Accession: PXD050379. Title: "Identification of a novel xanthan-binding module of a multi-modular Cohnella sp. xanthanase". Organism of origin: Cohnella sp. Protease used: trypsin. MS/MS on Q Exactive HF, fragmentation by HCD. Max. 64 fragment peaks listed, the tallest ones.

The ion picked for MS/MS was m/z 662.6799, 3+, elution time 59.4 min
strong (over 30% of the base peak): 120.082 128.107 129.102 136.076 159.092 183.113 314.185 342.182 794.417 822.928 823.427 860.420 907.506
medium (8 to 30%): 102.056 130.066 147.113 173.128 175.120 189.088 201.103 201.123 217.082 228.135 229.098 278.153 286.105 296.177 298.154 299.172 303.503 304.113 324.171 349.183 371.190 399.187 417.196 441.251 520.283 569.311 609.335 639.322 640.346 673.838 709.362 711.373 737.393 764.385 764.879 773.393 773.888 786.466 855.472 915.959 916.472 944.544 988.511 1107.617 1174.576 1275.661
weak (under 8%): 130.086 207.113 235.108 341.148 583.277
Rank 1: [Acetyl]-IWVQAATWKPGADIEMK
Confidence in the match: 0.85
Other candidates: something unlisted (0.15)
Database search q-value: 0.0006; Protein match: ABC transporter substrate-binding protein (KB449_19570, A0ABT6TMN1); Location: 328-344; Observed mass: 1985.018 Da
Peaks accounted for: 102.056 -> imm. E; 128.107 -> a1; 129.102 -> y1-H2O; 130.086 -> y1-NH3; 147.113 -> y1; 159.092 -> imm. W; 228.135 -> VQ internal; 278.153 -> y2; 299.172 -> VQA internal; 314.185 -> a2; 324.171 -> b2-H2O; 341.148 -> PGAD internal; 342.182 -> b2; 441.251 -> b3; 520.283 -> y4; 569.311 -> b4; 583.277 -> PGADIE internal; 640.346 -> b5; 673.838 -> y12++; 709.362 -> y13++; 711.373 -> b6; 764.385 -> y14-H2O++; 764.879 -> y14-NH3++; 773.393 -> y14++; 773.888 -> y14++ M+1; 794.417 -> b7-H2O; 822.928 -> y15++; 823.427 -> y15++ M+1; 860.420 -> y8; 915.959 -> y16++; 988.511 -> y9; 1174.576 -> y10; 1275.661 -> y11